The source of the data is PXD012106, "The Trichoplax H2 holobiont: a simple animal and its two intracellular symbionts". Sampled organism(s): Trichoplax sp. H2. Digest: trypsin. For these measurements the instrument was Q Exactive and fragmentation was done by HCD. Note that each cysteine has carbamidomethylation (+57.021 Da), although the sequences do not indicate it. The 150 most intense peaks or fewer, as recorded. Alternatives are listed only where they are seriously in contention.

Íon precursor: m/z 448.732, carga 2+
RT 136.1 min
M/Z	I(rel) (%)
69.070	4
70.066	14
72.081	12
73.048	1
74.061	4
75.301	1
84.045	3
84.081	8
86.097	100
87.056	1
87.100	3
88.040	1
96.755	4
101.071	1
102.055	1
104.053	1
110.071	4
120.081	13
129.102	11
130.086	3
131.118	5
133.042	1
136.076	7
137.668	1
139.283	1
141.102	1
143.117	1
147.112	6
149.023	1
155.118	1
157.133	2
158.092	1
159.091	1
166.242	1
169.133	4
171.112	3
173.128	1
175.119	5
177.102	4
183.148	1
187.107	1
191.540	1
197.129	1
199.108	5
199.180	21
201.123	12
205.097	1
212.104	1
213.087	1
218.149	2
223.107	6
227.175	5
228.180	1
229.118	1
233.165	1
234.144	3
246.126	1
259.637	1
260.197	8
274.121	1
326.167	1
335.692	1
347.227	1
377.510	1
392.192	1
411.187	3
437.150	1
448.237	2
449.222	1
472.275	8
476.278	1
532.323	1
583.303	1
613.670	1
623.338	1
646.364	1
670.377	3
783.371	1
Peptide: ICFELSK (probable, 95%)
Elemental formula: C40H65N9O12S
Theoretical neutral mass: 895.4473 Da
Intensity explained: 51%
Cleavages seen: 6 of 6
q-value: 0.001
From protein: DUF3456 domain-containing protein (TRIADDRAFT_53739, B3RQ13)
Position in protein: 70-76
Precursor neutral mass: 895.449 Da
Stretches of unproven order: none
Assigned peaks: imm. L/I = 86.097 | imm. F = 120.081 | int. LS = 201.123 | y1-H2O = 129.102 | imm. K-NH3 = 84.081 | y1 = 147.112 | imm. L/I isotope = 87.100 | imm. E-H2O = 84.045 | y1-NH3 = 130.086 | y2 = 234.144 | imm. E = 102.055 | int. LS-CO = 173.128 | y3 = 347.227 | a2 = 246.126 | y5 = 623.338 | int. CFE = 437.150 | b2 = 274.121 | y6 = 783.371 | y6++ = 392.192 | y4 = 476.278 | imm. C(cam) = 133.042